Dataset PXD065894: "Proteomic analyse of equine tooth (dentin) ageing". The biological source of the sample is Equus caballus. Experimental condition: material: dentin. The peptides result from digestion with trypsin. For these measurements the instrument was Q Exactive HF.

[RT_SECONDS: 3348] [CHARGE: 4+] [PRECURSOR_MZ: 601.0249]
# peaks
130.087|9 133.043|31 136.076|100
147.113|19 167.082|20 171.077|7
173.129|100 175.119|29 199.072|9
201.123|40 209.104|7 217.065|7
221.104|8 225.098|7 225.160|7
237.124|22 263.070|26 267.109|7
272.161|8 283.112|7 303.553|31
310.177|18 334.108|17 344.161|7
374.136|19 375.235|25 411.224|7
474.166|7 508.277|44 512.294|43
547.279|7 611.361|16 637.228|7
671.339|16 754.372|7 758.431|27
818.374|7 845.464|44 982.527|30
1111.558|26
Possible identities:
#1 M(+15.99)DAGTYFC(+57.02)QTVEHSFVHTVR, probability 0.99
Explained intensity: 68% | Bonds covered: 10 of 19 | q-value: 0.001 | Protein's organism: Equus caballus | Order not shown by the fragments: M1-D2, G4-V11, T18-V19
Annotation: 175.12 [y1], 375.24 [y3], 512.29 [y4], 611.36 [y5], 758.43 [y6], 845.46 [y7], 982.53 [y8], 1111.56 [y9], 263.07 [b2], 334.11 [b3], 547.28 [y9-H2O(2+)], 199.07 [b2-CH4SO], 474.17 [b5-H2O], 637.23 [b6-H2O], 173.13 [int TV-CO], 201.12 [int TV], 225.10 [int HS], 267.11 [int EH], 133.04 [Imm-C(cam)], 136.08 [Imm-Y]